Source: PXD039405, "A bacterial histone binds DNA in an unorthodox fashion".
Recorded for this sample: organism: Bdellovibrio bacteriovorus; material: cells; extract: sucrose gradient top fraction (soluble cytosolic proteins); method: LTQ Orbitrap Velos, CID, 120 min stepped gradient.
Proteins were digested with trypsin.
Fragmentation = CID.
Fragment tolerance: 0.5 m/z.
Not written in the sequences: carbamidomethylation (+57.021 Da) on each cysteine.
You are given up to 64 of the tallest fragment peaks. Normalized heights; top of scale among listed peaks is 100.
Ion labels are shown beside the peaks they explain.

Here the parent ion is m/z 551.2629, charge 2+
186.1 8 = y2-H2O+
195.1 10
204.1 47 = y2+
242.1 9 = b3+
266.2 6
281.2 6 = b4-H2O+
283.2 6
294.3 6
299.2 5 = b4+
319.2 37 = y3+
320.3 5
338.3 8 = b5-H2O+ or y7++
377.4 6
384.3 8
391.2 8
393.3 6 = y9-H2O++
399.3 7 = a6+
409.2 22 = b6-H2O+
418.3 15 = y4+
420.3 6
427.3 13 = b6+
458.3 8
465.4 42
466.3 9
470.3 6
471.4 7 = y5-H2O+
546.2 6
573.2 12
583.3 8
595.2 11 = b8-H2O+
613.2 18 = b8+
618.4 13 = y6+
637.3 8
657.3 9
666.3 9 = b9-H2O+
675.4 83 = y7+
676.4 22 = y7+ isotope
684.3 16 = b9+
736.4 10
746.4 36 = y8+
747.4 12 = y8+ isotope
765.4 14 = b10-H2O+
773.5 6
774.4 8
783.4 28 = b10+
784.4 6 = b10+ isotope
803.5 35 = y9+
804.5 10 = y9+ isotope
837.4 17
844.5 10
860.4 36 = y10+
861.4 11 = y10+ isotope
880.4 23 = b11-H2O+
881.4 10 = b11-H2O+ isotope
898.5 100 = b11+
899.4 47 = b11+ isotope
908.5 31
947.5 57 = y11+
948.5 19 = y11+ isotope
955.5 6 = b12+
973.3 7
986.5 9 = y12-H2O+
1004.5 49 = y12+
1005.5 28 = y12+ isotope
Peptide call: PGSGGAGEAVDGK (confidence 0.99)
PTMs: none
Molecular formula: C44H72N14O19
Precursor mass error: +1.3 ppm
Explained intensity: 78%
Precursor neutral mass: 1100.511 Da
Residues the ladder does not order: none